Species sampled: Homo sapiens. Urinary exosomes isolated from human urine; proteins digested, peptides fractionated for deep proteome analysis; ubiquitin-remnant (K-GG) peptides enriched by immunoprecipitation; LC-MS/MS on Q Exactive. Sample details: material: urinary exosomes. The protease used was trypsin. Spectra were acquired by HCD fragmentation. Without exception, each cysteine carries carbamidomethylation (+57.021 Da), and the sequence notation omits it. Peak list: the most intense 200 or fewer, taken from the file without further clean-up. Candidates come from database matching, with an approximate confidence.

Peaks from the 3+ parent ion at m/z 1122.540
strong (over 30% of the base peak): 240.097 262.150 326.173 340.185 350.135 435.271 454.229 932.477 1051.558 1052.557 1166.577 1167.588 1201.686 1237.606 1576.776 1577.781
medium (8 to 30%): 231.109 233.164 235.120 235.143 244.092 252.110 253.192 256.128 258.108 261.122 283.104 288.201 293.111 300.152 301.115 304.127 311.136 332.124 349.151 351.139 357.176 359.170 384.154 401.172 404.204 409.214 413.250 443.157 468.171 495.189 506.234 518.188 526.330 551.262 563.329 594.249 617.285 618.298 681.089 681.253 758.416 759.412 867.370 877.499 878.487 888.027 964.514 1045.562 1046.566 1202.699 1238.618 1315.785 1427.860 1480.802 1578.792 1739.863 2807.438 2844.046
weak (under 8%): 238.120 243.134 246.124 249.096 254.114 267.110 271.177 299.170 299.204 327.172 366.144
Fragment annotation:
  271.177 y2-NH3
  288.201 y2
  300.152 LAD internal
  326.173 PVE internal
  340.185 PEL internal
  350.135 Q[+0.9840]GY internal
  351.139 Q[+0.9840]GY internal 13C
  357.176 VEQ internal
  384.154 GYY internal
  435.271 y3
  454.229 PVEQ internal
  563.329 y4
  877.499 y7
  964.514 y8
  1051.558 y9
  1052.557 y9 13C
  1166.577 y10
  1167.588 y10 13C
  1237.606 y11
  1238.618 y11 13C
  1576.776 y14
  1577.781 y14 13C
  1578.792 y14 13C2
  1739.863 y15
Hits:
1) VQ[+0.9840]GYEGYYVLPVEQYPELADSSSNIQFLR 50%
2) VQGYEGYYVLPVEQ[+0.9840]YPELADSSSNIQFLR 25%
3) VQGYEGYYVLPVEQYPELADSSSNIQFLR via the M+1 peak 10%
Protein's organism: Homo sapiens